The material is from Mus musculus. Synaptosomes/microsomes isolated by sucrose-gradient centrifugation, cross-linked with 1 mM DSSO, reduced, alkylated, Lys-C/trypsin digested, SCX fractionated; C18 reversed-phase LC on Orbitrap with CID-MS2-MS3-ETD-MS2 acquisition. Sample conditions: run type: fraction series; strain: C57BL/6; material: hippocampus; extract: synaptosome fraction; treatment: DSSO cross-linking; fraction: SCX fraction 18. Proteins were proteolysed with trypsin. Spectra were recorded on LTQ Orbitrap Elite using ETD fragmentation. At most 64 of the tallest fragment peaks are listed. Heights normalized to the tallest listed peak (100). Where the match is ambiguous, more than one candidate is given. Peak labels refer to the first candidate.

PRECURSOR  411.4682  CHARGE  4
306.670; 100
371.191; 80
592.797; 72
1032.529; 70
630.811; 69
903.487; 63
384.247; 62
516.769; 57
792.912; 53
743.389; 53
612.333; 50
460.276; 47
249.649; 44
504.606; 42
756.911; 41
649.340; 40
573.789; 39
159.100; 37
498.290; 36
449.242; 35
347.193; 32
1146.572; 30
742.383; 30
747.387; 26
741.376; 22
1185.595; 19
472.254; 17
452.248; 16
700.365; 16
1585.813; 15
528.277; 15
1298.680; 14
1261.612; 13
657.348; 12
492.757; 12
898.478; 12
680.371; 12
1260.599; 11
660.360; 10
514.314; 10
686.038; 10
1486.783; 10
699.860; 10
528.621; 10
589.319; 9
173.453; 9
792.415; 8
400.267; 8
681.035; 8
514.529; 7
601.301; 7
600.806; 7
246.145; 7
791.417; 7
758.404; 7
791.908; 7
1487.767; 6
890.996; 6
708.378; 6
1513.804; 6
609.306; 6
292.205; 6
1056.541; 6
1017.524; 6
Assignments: [(306.670, "z5++"), (371.191, "z6++"), (592.797, "z10++"), (1032.529, "c9"), (630.811, "c11++"), (903.487, "c8"), (384.247, "z3"), (516.769, "c9++"), (743.389, "c13++"), (612.333, "z5"), (460.276, "c4"), (249.649, "z4++"), (504.606, "z13+++"), (649.340, "z11++"), (573.789, "c10++"), (159.100, "z1"), (498.290, "z4"), (449.242, "z7++"), (347.193, "c3"), (1146.572, "c10"), (742.383, "z6+H"), (747.387, "c7"), (741.376, "z6"), (1185.595, "z10+H"), (452.248, "c8++"), (700.365, "z12++ isotope"), (528.277, "z9++"), (1298.680, "z11+H"), (492.757, "z8++"), (898.478, "z7+H"), (660.360, "c6"), (699.860, "z12++"), (589.319, "c5"), (400.267, "y3"), (246.145, "c2")]
Suggested sequence: DITLEASRENNKPR (99%)
Formula: C67H115N23O25
Theoretical neutral mass: 1641.8434 Da
Error: +0.2 ppm
Share of listed intensity explained: 79%
Backbone bonds with an ion: 12 of 13
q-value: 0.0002
Protein: Serine/threonine-protein phosphatase 2A 55 kDa regulatory subunit B alpha isoform (Ppp2r2a, Q6P1F6)
Protein positions: 376-389
Protein's organism: Mus musculus
Measured neutral mass: 1641.844 Da